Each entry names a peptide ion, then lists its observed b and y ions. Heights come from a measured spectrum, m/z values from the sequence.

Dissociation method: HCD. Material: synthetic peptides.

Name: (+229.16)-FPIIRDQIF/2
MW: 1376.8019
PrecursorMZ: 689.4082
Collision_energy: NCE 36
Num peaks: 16
166.086 4 y1
279.170 3 y2
377.239 50 b1
428.784 5 b5^2
474.291 3 b2
486.297 27 b6^2
550.327 18 b7^2
587.375 33 b3
606.869 7 b8^2
678.357 5 y5
700.460 20 b4
791.441 6 y6
904.525 4 y7
971.588 3 b6
1001.578 100 y8
1099.646 2 b7

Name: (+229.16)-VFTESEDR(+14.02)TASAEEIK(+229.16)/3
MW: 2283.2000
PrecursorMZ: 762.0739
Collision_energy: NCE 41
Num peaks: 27
329.239 100 b1
376.276 99 y1
476.307 42 b2
489.360 53 y2
577.355 28 b3
604.311 4 b8^2
618.402 34 y3
624.361 32 y9^2
681.875 21 y10^2
706.397 38 b4
733.870 4 b11^2
747.445 23 y4
789.912 12 y12^2
793.429 18 b5
818.482 21 y5
833.910 12 b13^2
854.434 4 y13^2
898.431 12 b14^2
904.957 6 y14^2
905.514 26 y6
922.472 19 b6
954.973 5 b15^2
976.551 18 y7
978.492 13 y15^2
1037.499 32 b7
1077.599 14 y8
1207.616 4 b8

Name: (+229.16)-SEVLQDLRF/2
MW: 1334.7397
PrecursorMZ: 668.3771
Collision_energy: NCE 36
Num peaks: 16
166.086 2 y1
317.202 5 b1
322.187 3 y2
435.271 85 y3
446.245 17 b2
545.313 28 b3
550.298 2 y4
585.838 11 b8^2
658.397 20 b4
678.357 3 y5
786.456 11 b5
791.441 4 y6
890.509 7 y7
901.483 100 b6
1014.567 5 b7
1019.552 5 y8

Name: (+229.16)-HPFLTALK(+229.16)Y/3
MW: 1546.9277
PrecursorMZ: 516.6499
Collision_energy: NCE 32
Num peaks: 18
182.081 6 y1
232.645 5 b2^2
306.179 56 b3^2
362.721 35 b4^2
367.229 83 b1
412.758 2 y5^2
413.245 22 b5^2
448.763 17 b6^2
464.282 6 b2
539.339 100 y2
611.350 56 b3
652.423 74 y3
683.934 2 b8^2
723.460 58 y4
824.508 66 y5
896.519 9 b6
937.592 20 y6
1084.660 1 y7

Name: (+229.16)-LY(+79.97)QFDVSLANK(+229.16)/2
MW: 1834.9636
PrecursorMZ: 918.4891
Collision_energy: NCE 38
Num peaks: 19
343.254 89 b1
376.276 75 y1
490.319 79 y2
561.356 76 y3
586.284 47 b2
674.440 35 y4
714.343 44 b3
761.472 64 y5
860.540 58 y6
975.567 24 y7
976.438 100 b5
1075.506 28 b6
1122.636 17 y8
1162.538 8 b7
1250.694 9 y9
1275.622 6 b8
1346.660 11 b9
1460.702 7 b10
1493.724 8 y10

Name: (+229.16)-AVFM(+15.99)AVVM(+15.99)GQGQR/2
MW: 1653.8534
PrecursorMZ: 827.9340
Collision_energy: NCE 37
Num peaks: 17
175.119 29 y1
301.207 100 b1
303.178 2 y2
360.199 6 y3
400.276 85 b2
488.258 4 y4
545.279 19 y5
547.344 43 b3
692.314 2 y6
694.380 9 b4
765.417 14 b5
791.383 3 y7
864.485 11 b6
890.451 2 y8
961.488 4 y9
963.553 6 b7
1110.589 2 b8

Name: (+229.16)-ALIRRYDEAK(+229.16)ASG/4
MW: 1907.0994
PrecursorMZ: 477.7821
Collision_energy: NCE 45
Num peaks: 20
163.071 27 y2
280.531 7 b5^3
301.207 27 b1
334.885 3 b6^3
342.242 5 b4^2
373.228 100 b7^3
414.291 34 b2
416.242 9 b8^3
420.292 4 b5^2
439.921 4 b9^3
501.824 6 b6^2
527.375 10 b3
559.338 26 b7^2
591.366 10 y4
623.859 8 b8^2
659.377 24 b9^2
662.403 8 y5
683.477 3 b4
791.446 7 y6
1317.748 4 b9

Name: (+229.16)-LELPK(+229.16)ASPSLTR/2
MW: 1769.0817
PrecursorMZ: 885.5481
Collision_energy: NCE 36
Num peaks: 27
175.119 35 y1
276.167 7 y2
343.254 43 b1
389.251 3 y3
472.297 100 b2
544.835 2 y8^2
555.868 6 b6^2
573.336 20 y5
585.381 59 b3
593.361 43 y9^2
599.384 10 b7^2
649.903 29 y10^2
660.367 12 y6
682.434 5 b4
691.426 13 b9^2
714.425 12 y11^2
731.405 13 y7
747.968 10 b10^2
798.492 16 b11^2
1039.692 10 b5
1088.662 6 y8
1110.729 11 b6
1185.715 90 y9
1197.761 10 b7
1298.799 40 y10
1427.842 31 y11
1595.977 19 b11

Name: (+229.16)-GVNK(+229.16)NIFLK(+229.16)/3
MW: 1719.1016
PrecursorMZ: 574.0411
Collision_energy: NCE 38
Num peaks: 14
287.192 14 b1
376.276 86 y1
386.260 14 b2
429.284 14 b4^2
486.306 100 b5^2
489.360 57 y2
542.848 71 b6^2
616.382 86 b7^2
636.428 86 y3
667.932 29 y7^2
672.924 43 b8^2
717.466 14 y8^2
749.512 29 y4
863.555 14 y5

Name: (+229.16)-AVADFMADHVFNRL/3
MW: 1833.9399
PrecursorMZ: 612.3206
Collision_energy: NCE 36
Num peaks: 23
132.102 9 y1
301.207 7 b1
393.224 15 y6^2
400.276 9 b2
402.246 5 y3
450.738 3 y7^2
471.313 7 b3
486.257 5 y8^2
549.314 39 y4
551.777 3 y9^2
586.340 100 b4
594.289 12 b9^2
625.311 4 y10^2
643.824 4 b10^2
648.383 35 y5
733.408 47 b5
785.442 23 y6
864.449 12 b6
900.469 16 y7
935.486 6 b7
971.506 11 y8
1050.513 24 b8
1102.546 3 y9

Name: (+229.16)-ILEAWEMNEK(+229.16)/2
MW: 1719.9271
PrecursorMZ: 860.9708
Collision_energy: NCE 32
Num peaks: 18
343.254 100 b1
376.276 54 y1
456.338 51 b2
505.318 21 y2
585.381 82 b3
619.361 30 y3
656.418 60 b4
750.402 45 y4
842.497 25 b5
879.444 32 y5
971.540 34 b6
1065.524 33 y6
1102.580 11 b7
1136.561 34 y7
1216.623 8 b8
1265.603 24 y8
1345.666 11 b9
1378.687 39 y9